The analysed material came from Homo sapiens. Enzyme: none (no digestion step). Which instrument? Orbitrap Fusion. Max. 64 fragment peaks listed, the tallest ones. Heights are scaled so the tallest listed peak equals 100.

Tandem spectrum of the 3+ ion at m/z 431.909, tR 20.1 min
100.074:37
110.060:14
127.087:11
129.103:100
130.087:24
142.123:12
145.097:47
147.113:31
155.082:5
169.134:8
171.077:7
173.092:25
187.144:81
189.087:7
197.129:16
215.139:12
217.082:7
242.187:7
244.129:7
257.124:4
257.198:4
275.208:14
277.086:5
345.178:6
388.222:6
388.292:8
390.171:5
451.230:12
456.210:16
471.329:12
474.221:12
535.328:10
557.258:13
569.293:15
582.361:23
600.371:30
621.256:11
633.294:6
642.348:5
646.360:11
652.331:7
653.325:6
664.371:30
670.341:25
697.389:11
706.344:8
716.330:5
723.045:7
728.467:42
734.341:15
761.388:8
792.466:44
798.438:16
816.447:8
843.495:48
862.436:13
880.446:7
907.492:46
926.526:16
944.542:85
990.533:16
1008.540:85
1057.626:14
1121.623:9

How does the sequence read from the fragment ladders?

The precursor is at m/z 431.909, its charge is 3+, and its neutral mass is 1292.705 Da.

y-ion ladder, read starting at the C-terminus, from H2O plus a proton (19.018):
y1 147.113: +128.095 = K
y2 275.208: +128.095 = K
y3 388.292: +113.084 = L/I
y4 535.328: +147.036 = M(+15.99)
y5 664.371: +129.043 = E
y6 792.466: +128.095 = K
y7 907.492: +115.026 = D
y8 1008.540: +101.048 = T
y9 1121.623: +113.083 = L/I
Delta mass, final y ion to intact peptide (MH+): 172.09 = maybe A + T; order not shown

That gives <172.09>LTDKEM[Oxidation]LKK; these steps do not settle the rest. L is written for L/I.

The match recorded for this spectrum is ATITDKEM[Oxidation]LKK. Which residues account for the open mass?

AT weighs 172.085, for the gap of 172.09.
Calculated mass 1292.701 Da; observed 1292.705 Da.

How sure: firm, 99%
Marked peaks: 129.103 y1-H2O; 130.087 y1-NH3; 145.097 a2; 147.113 y1; 155.082 b2-H2O; 173.092 b2; 257.198 y2-H2O; 275.208 y2; 345.178 internal TDK; 388.222 y6-NH3^2; 388.292 y3; 390.171 internal EM[Oxidation]L; 471.329 y4-CH4SO; 474.221 internal TDKE; 535.328 y4; 600.371 y5-CH4SO; 646.360 y5-H2O; 664.371 y5; 728.467 y6-CH4SO; 792.466 y6; 843.495 y7-CH4SO; 907.492 y7; 944.542 y8-CH4SO; 990.533 y8-H2O; 1008.540 y8; 1057.626 y9-CH4SO; 1121.623 y9